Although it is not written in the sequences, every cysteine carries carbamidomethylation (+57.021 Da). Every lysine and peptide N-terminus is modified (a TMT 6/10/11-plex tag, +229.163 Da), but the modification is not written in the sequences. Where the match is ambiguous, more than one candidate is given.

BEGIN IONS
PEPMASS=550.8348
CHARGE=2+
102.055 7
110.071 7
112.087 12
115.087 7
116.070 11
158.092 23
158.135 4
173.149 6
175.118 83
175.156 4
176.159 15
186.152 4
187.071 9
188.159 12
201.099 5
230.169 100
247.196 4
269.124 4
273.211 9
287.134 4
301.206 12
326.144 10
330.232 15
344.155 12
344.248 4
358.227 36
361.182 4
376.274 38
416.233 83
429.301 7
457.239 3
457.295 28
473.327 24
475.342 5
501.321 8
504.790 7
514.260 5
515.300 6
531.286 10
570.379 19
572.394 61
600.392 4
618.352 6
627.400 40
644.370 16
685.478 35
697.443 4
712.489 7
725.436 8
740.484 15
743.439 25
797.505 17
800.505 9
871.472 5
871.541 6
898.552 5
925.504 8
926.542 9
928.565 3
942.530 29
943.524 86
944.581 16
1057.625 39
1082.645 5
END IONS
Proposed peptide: QVLGLGER (prob. 99%)
PTMs: only the fixed ones; Calculated monoisotopic mass: 1099.6552 Da; Precursor mass error: -0.2 ppm; Intensity explained: 45%; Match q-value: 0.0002; Protein: Mitochondrial-processing peptidase subunit alpha (NEMVEDRAFT_v1g11103, A7SBN5); Protein positions: 426-433; Residues whose order the peaks leave open: none
Interpreted peaks:
102.055,E immonium
112.087,R-NH3 immonium
158.092,y1-NH3
175.118,y1
230.169,cleaved tag
287.134,y2-NH3
330.232,a1
344.155,y3-NH3
358.227,b1
361.182,y3
429.301,a2
457.239,y4-NH3
457.295,b2
514.260,y5-NH3
531.286,y5
570.379,b3
627.400,b4
644.370,y6
712.489,a5
740.484,b5
743.439,y7
797.505,b6
898.552,a7
926.542,b7

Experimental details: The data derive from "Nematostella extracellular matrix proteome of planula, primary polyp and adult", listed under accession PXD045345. Source organism: Nematostella vectensis. Recorded for this sample: material: decellularized mesoglea (extracellular matrix). The enzyme used for digestion was trypsin. Tandem mass spectra were obtained on Q Exactive.